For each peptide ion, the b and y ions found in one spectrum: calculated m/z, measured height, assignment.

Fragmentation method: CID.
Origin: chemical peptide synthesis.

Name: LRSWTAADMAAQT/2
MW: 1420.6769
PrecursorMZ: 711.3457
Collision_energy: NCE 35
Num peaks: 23
248.12 6 y2
270.19 2 b2
319.16 4 y3
357.22 2 b3
390.20 2 y4
516.75 3 b9^2+
521.24 5 y5
543.30 11 b4
552.27 13 b10^2+
587.79 21 b11^2+
636.27 13 y6
644.35 11 b5
651.82 100 b12^2+
654.80 1 y12^2+
715.39 1 b6
778.34 3 y8
786.43 19 b7
879.39 4 y9
901.45 15 b8
1032.49 17 b9
1103.53 31 b10
1152.50 3 y11
1174.57 34 b11

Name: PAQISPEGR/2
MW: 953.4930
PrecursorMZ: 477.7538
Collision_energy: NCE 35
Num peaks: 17
169.10 17 b2
229.62 4 y4^2+
232.14 19 y2
273.14 4 y5^2+
297.16 78 b3
329.68 9 y6^2+
361.18 6 y3
393.71 37 y7^2+
410.24 44 b4
429.23 28 y8^2+
458.24 59 y4
497.27 22 b5
545.27 100 y5
658.35 93 y6
723.37 7 b7
786.41 37 y7
857.45 11 y8

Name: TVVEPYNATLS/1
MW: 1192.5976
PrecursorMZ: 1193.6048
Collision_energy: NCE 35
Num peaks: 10
429.23 1 b4
668.33 2 y6
689.35 3 b6
765.38 48 y7
803.39 8 b7
874.43 29 b8
894.42 18 y8
975.48 32 b9
993.49 13 y9
1088.56 100 b10

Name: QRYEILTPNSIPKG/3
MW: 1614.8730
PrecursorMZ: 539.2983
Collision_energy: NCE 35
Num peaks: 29
204.13 3 y2
289.14 2 b4^2+
301.19 44 y3
345.68 4 b5^2+
356.70 55 y7^2+
402.22 24 b6^2+
407.23 29 y8^2+
414.27 3 y4
448.23 3 b3
452.75 100 b7^2+
463.77 16 y9^2+
501.30 25 y5
520.31 5 y10^2+
558.30 3 b9^2+
577.27 8 b4
584.83 3 y11^2+
601.81 8 b10^2+
615.35 7 y6
658.35 48 b11^2+
666.36 1 y12^2+
690.36 24 b5
706.88 9 b12^2+
712.40 53 y7
744.41 2 y13^2+
770.93 2 b13^2+
803.44 16 b6
813.45 23 y8
904.49 20 b7
926.53 2 y9

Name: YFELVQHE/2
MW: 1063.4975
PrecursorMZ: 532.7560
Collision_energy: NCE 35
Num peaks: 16
285.12 11 y2
311.14 44 b2
313.17 8 y5^2+
377.69 4 y6^2+
413.18 17 y3
440.18 31 b3
451.22 15 y7^2+
459.23 5 b7^2+
512.25 39 y4
553.27 20 b4
625.33 39 y5
652.33 15 b5
754.37 100 y6
780.39 6 b6
901.44 6 y7
917.45 4 b7

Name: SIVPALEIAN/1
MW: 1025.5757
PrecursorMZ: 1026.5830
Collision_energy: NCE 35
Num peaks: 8
468.28 2 b5
559.31 4 y5
581.37 8 b6
710.41 33 b7
727.40 100 y7
823.49 60 b8
826.47 25 y8
894.53 69 b9